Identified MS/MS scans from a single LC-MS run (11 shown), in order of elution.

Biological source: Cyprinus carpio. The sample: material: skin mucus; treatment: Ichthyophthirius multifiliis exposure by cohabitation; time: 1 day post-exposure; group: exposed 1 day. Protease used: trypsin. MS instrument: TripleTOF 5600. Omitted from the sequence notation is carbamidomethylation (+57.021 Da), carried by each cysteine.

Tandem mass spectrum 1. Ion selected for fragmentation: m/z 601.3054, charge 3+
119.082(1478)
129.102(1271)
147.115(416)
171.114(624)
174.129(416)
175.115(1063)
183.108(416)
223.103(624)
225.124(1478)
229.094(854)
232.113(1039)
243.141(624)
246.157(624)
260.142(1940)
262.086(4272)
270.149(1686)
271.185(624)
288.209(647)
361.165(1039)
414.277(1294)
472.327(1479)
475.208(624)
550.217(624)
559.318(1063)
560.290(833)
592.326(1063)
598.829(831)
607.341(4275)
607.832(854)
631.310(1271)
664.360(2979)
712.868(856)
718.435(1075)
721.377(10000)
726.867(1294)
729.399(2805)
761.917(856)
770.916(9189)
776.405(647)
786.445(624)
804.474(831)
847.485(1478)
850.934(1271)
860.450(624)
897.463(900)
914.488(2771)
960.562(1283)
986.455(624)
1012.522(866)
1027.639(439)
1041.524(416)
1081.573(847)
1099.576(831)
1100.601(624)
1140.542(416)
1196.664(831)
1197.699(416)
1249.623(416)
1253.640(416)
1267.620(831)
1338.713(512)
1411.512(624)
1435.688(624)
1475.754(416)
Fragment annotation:
* 288.209 = y2
* 472.327 = y4
* 607.341 = y11++
* 664.360 = y12++
* 721.377 = y13++
* 770.916 = y14++
* 850.934 = y15++
* 262.086 = b2
* 598.829 = y11-NH3++
* 712.868 = y13-NH3++
* 761.917 = y14-H2O++
* 229.094 = internal NN
Likeliest peptide: TCVNNPSGNRTEALIR (90%)
Mods: only the fixed ones; Precursor error: +2.4 ppm; Intensity explained: 44%; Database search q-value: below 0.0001; Order taken from the database: P6-E12, A13-L14, I15-R16

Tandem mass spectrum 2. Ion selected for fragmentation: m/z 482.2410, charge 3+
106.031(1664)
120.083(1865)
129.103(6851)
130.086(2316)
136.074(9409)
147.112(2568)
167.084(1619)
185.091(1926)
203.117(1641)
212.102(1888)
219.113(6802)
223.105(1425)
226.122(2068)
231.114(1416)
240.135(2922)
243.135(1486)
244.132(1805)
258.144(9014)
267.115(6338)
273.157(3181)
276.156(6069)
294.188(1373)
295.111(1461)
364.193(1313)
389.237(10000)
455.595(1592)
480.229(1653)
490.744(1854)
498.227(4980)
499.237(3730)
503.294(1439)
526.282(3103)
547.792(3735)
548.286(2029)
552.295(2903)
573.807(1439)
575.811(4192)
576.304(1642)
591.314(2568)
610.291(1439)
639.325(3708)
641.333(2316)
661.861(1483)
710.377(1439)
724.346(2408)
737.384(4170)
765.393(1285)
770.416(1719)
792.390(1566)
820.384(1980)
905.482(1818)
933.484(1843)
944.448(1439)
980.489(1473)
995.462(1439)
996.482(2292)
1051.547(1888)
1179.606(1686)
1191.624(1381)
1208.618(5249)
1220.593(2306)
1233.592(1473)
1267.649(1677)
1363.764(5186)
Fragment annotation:
* 147.112 = y1
* 737.384 = y6
* 980.489 = y8
* 1051.547 = y9
* 526.282 = y9++
* 575.811 = y10++
* 641.333 = y11++
* 295.111 = b2
* 129.103 = y1-H2O
* 130.086 = y1-NH3
* 258.144 = y2-NH3
* 267.115 = a2
* 120.083 = imm F
* 136.074 = imm Y
Likeliest peptide: YMVADKFSDLQK (99%)
Mods: none; Precursor error: -3.9 ppm; Intensity explained: 32%; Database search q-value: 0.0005; Order taken from the database: D5-K6, F7-Q11

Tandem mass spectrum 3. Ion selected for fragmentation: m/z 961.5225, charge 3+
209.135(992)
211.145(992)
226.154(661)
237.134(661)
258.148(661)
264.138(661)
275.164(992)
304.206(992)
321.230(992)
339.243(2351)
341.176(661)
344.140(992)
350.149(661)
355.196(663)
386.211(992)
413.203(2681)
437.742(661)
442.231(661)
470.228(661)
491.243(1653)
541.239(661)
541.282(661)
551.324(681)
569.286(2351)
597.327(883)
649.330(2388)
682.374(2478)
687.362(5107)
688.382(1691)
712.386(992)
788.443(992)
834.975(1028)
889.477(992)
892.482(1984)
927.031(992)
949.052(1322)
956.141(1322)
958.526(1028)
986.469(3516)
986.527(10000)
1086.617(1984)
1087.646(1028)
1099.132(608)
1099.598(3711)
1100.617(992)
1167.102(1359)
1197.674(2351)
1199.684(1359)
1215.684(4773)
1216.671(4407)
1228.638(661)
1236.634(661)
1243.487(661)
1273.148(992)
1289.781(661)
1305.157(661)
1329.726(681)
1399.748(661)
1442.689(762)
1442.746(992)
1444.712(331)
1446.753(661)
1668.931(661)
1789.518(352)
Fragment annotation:
* 491.243 = y4
* 687.362 = y6
* 889.477 = y8
* 986.527 = y9
* 1099.598 = y10
* 1442.746 = y13
* 226.154 = b2
* 339.243 = b3
* 551.324 = b5
* 688.382 = b6
* 437.742 = b8++
* 1086.617 = b10
* 1215.684 = b11
* 892.482 = b16++
* 258.148 = y2-NH3
* 386.211 = y3-H2O
* 321.230 = b3-H2O
* 1197.674 = b11-H2O
* 211.145 = internal PL
* 237.134 = internal HV
* 350.149 = internal PDH
* 355.196 = internal EPK
* 413.203 = internal PVSE
* 470.228 = internal EPKD
* 649.330 = internal PDHVSI
* 682.374 = internal PKDEVL
Likeliest peptide: KPLPDHVSIVEPKDEVLPTTPVSEQK (99%)
Mods: none; Precursor error: +0.7 ppm; Intensity explained: 57%; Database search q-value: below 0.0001; Order taken from the database: K1-P2, P4-D5, V7-S8, I9-V10, P12-K13, D14-V16, P21-V22, S23-K26

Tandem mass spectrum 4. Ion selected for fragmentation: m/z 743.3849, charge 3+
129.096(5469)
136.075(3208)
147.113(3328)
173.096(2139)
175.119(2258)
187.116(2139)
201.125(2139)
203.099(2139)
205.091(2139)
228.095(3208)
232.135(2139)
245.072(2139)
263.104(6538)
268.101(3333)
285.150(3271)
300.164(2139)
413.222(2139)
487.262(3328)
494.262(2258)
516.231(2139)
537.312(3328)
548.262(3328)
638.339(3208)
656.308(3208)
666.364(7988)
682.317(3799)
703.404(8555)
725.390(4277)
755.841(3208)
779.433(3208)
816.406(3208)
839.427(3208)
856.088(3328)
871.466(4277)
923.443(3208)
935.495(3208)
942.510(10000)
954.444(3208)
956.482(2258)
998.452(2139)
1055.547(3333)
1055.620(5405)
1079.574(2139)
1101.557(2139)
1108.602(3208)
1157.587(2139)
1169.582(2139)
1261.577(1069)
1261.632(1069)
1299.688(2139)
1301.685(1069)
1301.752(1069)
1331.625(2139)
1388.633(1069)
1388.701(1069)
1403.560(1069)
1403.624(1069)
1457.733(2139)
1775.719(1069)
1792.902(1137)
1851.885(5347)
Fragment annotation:
* 175.119 = y1
* 537.312 = y4
* 666.364 = y5
* 779.433 = y6
* 942.510 = y7
* 871.466 = y14++
* 935.495 = y15++
* 816.406 = b7
* 1055.547 = y17-NH3++
* 203.099 = a2
* 136.075 = imm Y
Likeliest peptide: TEKQLESIDELYLEYAKR (90%)
Mods: none; Precursor error: -2.0 ppm; Intensity explained: 25%; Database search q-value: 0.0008; Order taken from the database: T1-K3, L5-S7, I8-L11, Y15-K17

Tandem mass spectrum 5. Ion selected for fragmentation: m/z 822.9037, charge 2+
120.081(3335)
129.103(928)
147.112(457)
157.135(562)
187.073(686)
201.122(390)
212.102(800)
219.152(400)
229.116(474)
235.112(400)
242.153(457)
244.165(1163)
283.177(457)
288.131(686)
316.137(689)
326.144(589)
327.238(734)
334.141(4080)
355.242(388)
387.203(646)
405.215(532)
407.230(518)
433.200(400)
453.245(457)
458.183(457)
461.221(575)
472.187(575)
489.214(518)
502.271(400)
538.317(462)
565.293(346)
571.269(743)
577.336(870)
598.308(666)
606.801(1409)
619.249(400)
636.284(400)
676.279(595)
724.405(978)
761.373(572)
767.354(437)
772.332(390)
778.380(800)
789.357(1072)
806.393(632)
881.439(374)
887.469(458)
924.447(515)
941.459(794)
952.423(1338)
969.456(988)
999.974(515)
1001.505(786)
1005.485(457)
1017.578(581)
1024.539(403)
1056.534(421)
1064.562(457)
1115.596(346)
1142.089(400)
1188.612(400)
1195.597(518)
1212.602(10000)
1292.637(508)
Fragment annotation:
* 147.112 = y1
* 244.165 = y2
* 407.230 = y3
* 577.336 = y5
* 724.405 = y6
* 887.469 = y7
* 1001.505 = y8
* 1212.602 = y10
* 606.801 = y10++
* 187.073 = b2
* 334.141 = b3
* 433.200 = b4
* 129.103 = y1-H2O
* 1195.597 = y10-NH3
* 405.215 = a4
* 212.102 = internal PN
* 326.144 = internal PNN
* 120.081 = imm F
Likeliest peptide: EGFVPNNYFGLYPK (99%)
Mods: none; Precursor error: -3.4 ppm; Intensity explained: 53%; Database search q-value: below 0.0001; Order taken from the database: E1-G2, P5-N6, G10-L11

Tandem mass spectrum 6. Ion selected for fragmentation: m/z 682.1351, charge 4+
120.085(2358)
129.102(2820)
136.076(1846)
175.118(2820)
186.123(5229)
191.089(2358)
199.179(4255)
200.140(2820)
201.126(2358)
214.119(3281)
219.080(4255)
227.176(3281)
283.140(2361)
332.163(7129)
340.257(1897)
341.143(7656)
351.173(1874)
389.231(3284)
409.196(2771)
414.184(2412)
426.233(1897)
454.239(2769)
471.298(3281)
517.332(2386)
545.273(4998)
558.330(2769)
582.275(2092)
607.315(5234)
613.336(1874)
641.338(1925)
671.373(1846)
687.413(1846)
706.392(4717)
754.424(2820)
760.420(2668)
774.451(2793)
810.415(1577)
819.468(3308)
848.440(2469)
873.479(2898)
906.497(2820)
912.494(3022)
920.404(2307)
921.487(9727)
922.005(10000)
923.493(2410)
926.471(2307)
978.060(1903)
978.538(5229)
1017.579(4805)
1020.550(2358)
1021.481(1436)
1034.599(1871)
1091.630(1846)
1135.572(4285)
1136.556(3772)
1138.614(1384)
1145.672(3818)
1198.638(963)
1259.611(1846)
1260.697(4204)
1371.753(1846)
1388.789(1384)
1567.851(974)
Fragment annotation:
* 517.332 = y4
* 1017.579 = y9
* 1145.672 = y10
* 1260.697 = y11
* 1388.789 = y12
* 921.487 = y16++
* 978.060 = y17++
* 1034.599 = y18++
* 214.119 = b2
* 545.273 = b5
* 129.102 = y1-H2O
* 1371.753 = y12-NH3
* 912.494 = y16-H2O++
* 283.140 = b3-H2O
* 414.184 = b4-H2O
* 641.338 = b6-NH3
* 754.424 = b7-NH3
* 186.123 = a2
* 332.163 = internal SML
* 340.257 = internal LII
* 341.143 = internal PNE
* 471.298 = internal MLII
Likeliest peptide: NVSMLIILPNEIQDKTTGLQKLEK (90%)
Mods: none; Precursor error: +0.6 ppm; Intensity explained: 40%; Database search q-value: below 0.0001; From protein: Serpin B6 (LOC122140051, A0A9Q9X9J7); Location: 281-304; Taxon: Cyprinus carpio; Order taken from the database: N1-V2, S3-L5, P9-I12, T16-Q20, K21-K24

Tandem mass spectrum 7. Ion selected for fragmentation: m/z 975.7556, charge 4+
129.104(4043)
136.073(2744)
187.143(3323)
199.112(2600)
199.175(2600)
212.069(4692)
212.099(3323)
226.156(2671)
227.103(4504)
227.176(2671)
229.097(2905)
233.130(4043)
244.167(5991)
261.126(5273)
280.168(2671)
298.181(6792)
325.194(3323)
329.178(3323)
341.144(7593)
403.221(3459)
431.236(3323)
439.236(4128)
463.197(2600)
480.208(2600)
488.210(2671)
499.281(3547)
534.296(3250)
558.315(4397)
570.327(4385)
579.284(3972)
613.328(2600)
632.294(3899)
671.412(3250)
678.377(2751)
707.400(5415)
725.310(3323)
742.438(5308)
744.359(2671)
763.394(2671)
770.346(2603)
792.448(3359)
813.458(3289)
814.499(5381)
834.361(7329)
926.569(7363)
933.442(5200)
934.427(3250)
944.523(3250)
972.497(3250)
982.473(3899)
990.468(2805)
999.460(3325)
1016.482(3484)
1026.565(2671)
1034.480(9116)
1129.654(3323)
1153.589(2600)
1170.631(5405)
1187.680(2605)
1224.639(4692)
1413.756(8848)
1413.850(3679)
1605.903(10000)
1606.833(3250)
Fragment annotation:
* 244.167 = y2
* 558.315 = y5
* 671.412 = y6
* 742.438 = y7
* 926.569 = y9
* 1187.680 = y11
* 1413.756 = y13
* 707.400 = y13++
* 972.497 = y19++
* 227.176 = b2
* 129.104 = y1-H2O
* 226.156 = y2-H2O
* 1170.631 = y11-NH3
* 534.296 = b5-H2O
* 341.144 = internal PEN
* 136.073 = imm Y
Likeliest peptide: IINNPNGPNVYTGVPKDYTGGDVTPENFLAALKGEPK (90%)
Mods: none; Precursor error: +4.9 ppm; Intensity explained: 29%; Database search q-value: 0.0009; Order taken from the database: N3-Y18, T19-T24, P25-E26, N27-F28, L29-A30, K33-E35, P36-K37

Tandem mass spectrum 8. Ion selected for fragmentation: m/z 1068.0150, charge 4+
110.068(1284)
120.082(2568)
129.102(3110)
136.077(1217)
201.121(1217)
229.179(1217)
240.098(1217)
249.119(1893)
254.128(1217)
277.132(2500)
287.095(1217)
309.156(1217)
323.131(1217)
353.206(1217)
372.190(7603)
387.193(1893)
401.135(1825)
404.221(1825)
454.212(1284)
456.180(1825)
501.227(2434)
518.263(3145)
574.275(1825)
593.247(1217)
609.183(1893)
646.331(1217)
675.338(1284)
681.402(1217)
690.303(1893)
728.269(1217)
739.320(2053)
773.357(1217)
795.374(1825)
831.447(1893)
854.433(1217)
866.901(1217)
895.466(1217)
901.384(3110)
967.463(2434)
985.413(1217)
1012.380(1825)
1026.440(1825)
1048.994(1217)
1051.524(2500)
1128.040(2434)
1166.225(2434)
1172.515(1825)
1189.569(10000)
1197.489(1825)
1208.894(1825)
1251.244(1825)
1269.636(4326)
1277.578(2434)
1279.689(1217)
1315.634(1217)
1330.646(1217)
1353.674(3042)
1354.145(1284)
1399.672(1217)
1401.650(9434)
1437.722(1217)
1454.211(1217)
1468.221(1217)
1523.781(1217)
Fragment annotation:
* 404.221 = y4
* 1189.569 = y11
* 1401.650 = y13
* 967.463 = y18++
* 1048.994 = y19++
* 1128.040 = y21++
* 1269.636 = y24++
* 1353.674 = y26++
* 1051.524 = y30+++
* 518.263 = b4
* 646.331 = b5
* 1251.244 = b34+++
* 129.102 = y1-H2O
* 201.121 = y2-NH3
* 387.193 = y4-NH3
* 1172.515 = y11-NH3
* 372.190 = b3-NH3
* 501.227 = b4-NH3
* 773.357 = b13-H2O++
* 120.082 = imm F
* 136.077 = imm Y
Likeliest peptide: QLFEQQNNDNGFKPAPSVTGYFGTVKPDPNFNAQNDAAK (90%)
Mods: none; Precursor error: +2.6 ppm; Intensity explained: 50%; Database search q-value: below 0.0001; Order taken from the database: Q1-E4, Q6-D9, N10-K13, P14-A15, P16-V18, T19-G20, F22-K26, P27-D28, P29-Q34, D36-K39

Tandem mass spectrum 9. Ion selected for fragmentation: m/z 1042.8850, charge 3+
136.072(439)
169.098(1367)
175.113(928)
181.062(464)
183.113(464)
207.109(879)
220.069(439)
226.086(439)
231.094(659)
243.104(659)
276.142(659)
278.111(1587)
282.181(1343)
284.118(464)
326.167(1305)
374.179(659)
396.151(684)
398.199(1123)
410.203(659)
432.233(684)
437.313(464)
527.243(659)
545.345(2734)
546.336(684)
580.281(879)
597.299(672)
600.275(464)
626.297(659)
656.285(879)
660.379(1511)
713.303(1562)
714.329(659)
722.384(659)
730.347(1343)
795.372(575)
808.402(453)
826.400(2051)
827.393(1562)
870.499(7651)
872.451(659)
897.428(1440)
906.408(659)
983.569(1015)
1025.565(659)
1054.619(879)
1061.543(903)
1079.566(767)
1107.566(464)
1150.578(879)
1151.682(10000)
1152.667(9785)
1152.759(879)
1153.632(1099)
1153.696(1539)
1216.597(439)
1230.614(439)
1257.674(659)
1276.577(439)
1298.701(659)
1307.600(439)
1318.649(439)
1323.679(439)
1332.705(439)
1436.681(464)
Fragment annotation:
* 545.345 = y5
* 660.379 = y6
* 870.499 = y8
* 983.569 = y9
* 1054.619 = y10
* 1151.682 = y11
* 1079.566 = b9
* 1150.578 = b10
* 1061.543 = b9-H2O
* 1230.614 = b11-NH3
* 207.109 = a2
* 282.181 = internal IPA
* 527.243 = internal PKGDE
* 656.285 = internal PKGDEE
Likeliest peptide: AYYNILNQVAPKGDEEGIPAIPIDISGIR (90%)
Mods: none; Precursor error: -2.1 ppm; Intensity explained: 39%; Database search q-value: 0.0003; Order taken from the database: A1-V9, P11-I18, P22-I23, I25-R29

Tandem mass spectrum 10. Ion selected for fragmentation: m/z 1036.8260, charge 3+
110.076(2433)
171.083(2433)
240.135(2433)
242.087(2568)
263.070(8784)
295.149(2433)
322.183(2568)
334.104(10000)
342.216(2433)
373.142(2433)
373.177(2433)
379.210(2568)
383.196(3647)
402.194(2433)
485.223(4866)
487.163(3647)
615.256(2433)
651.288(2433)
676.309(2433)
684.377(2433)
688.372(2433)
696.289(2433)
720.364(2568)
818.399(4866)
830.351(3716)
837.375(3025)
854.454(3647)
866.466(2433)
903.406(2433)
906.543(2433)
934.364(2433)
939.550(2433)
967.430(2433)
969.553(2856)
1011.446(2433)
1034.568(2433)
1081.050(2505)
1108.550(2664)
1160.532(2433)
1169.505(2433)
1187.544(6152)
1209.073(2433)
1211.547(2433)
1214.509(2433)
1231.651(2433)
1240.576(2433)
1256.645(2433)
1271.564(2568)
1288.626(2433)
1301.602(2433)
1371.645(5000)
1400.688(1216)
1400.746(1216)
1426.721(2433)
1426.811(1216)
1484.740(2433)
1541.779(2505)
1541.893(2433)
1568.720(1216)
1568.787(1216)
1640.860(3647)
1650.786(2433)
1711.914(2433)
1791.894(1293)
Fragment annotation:
* 379.210 = y3
* 1187.544 = y10
* 1371.645 = y12
* 1484.740 = y13
* 1541.779 = y14
* 1640.860 = y15
* 1209.073 = y23++
* 263.070 = b2
* 334.104 = b3
Likeliest peptide: DM(ox)AISTGGTVFGDEAVGLAIEDIQAHDFGR (90%)
Mods: oxidation on M2; Precursor error: +1.8 ppm; Intensity explained: 24%; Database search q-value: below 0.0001; Order taken from the database: D1-M2, I4-G7, G8-A15, A19-I20, E21-D27, F28-R30

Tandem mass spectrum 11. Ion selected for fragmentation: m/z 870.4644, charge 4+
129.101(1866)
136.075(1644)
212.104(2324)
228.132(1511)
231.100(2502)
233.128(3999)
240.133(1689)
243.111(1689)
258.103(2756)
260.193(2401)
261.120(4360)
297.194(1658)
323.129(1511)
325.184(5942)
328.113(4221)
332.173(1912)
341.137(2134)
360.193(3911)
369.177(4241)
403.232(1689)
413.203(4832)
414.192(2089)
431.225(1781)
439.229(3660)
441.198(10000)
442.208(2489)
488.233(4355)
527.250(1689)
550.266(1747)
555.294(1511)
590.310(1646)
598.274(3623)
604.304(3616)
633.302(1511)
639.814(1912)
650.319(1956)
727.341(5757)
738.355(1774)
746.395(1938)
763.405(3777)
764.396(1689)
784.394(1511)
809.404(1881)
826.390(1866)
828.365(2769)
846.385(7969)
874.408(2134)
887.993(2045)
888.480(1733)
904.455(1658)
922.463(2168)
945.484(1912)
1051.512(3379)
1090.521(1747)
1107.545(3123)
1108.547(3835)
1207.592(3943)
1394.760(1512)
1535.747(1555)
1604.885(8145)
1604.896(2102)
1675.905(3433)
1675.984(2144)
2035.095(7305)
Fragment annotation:
* 260.193 = y2
* 1394.760 = y13
* 1604.885 = y15
* 1675.905 = y16
* 887.993 = y17++
* 2035.095 = y19
* 328.113 = b3
* 441.198 = b4
* 129.101 = y1-H2O
* 413.203 = a4
* 228.132 = internal GGL
* 325.184 = internal QPV
* 360.193 = internal PYV
* 431.225 = internal PYVA
* 439.229 = internal PVQN
* 650.319 = internal PVQNPN
* 136.075 = imm Y
Likeliest peptide: (pyro)-QSEILQPVQNPNLPYVAPISGGLREGMALYLK (90%)
Mods: cyclisation to pyroglutamate on the N-terminus; Precursor error: -1.3 ppm; Intensity explained: 35%; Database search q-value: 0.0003; Order taken from the database: Q1-E3, L5-L13, P14-Y15, P18-I19, S20-Y30, L31-K32